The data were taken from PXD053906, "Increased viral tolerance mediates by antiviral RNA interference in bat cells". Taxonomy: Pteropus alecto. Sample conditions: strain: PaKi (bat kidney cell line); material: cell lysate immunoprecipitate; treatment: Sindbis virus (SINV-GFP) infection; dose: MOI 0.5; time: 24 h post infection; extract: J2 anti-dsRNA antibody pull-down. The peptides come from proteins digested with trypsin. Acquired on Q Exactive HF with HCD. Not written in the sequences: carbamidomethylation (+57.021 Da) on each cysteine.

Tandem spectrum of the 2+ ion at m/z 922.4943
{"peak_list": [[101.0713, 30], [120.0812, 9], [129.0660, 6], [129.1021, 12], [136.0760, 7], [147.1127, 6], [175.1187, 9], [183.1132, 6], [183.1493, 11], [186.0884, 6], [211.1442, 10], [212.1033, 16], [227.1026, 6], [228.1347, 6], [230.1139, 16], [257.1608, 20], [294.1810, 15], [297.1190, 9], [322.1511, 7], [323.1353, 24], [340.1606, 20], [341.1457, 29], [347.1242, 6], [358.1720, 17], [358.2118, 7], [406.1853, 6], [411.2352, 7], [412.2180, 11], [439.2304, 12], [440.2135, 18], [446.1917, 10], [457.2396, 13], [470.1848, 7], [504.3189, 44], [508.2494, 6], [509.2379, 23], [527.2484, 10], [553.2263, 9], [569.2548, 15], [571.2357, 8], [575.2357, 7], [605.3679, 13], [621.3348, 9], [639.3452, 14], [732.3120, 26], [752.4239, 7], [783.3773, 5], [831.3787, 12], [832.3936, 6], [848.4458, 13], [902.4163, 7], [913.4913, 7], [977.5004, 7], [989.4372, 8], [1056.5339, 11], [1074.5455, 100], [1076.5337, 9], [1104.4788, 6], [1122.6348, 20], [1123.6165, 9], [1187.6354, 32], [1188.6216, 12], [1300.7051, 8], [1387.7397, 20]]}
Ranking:
  QTQVSILPEGGETPLFK	confident, 99%
Molecular formula: C83H134N20O27
Calculated mass: 1842.9727 Da
Precursor mass error: +0.7 ppm
Share of listed intensity explained: 63%
Cleavages seen: 12 of 16
Source protein: Gelsolin (PAL_GLEAN10009800, L5K9J1)
Residues: 374-390
Fragment assignments:
ion	m/z
y1+	147.11
y2+	294.18
y4+	504.32
y5+	605.37
y8+	848.45
y9+	977.50
y10+	1074.55
y11+	1187.64
y12+	1300.71
y13+	1387.74
b2+	230.11
b3+	358.17
b4+	457.24
y1-H2O+	129.10
y10-H2O+	1056.53
b2-H2O+	212.10
b3-H2O+	340.16
b3-NH3+	341.15
b4-H2O+	439.23
b4-NH3+	440.21
b5-NH3+	527.25
b6-H2O+	639.35
b7-H2O+	752.42
a1+	101.07
parent-H2O++	913.49
int LP-CO	183.15
int LP	211.14
int PE	227.10
int QV	228.13
int PLF	358.21
int PEGGE	470.18
int PEGGET	571.24
immonium F	120.08